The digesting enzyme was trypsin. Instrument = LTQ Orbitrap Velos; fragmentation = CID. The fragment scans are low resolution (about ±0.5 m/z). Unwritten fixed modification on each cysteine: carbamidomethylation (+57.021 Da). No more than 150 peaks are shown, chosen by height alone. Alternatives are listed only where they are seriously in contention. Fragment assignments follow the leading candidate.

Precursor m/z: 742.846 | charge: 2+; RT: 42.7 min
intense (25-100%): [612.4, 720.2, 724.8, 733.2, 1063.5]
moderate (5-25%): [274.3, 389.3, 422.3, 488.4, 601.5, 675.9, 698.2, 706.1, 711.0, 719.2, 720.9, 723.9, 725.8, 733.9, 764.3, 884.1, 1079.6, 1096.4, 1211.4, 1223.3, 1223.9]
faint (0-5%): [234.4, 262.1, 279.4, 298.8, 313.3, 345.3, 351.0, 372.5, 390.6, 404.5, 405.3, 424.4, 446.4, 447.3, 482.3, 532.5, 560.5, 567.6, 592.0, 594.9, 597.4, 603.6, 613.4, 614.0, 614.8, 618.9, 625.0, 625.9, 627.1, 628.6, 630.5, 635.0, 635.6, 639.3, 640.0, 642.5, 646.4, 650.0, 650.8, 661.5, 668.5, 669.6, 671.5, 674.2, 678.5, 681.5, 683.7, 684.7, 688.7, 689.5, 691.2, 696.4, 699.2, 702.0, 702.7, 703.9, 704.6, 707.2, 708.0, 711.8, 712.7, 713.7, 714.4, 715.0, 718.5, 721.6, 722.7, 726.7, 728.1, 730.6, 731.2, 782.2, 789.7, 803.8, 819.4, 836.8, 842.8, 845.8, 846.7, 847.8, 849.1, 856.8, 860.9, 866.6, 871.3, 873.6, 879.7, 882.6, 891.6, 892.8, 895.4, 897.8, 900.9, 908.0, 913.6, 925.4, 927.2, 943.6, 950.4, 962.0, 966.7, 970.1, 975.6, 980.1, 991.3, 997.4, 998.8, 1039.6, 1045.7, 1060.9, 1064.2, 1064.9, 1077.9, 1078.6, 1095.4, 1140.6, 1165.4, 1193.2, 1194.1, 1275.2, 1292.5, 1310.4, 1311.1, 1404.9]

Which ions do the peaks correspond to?
y2 +VR = 274.3; y3 +D = 389.3; y4 +V = 488.4; y5 +L = 601.5; y6 +Y = 764.3; y9 +PSD = 1063.5; y10^2 +C = 612.4; b2 +FN = 262.1; b3 +C = 422.3; b8 = 997.4; b9 +V = 1096.4; b10 +D = 1211.4; b9-NH3 = 1079.6

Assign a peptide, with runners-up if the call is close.
  FNCPSDYLVDVR - 99%